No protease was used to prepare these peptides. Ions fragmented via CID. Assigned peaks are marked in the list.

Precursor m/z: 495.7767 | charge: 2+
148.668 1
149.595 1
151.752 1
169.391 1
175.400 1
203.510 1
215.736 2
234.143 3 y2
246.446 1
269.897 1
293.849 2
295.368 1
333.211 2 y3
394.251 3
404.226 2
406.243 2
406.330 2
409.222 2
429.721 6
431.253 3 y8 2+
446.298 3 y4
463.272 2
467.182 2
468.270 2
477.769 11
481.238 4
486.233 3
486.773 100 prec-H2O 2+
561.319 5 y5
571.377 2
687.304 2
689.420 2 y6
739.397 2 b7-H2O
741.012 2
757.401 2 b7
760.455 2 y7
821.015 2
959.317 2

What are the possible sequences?
ETAKDLVSK (almost certain, 99%)

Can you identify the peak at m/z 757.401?
The signal at m/z 757.401 is annotated b7: the first 7 residues (ETAKDLV), charge 1+.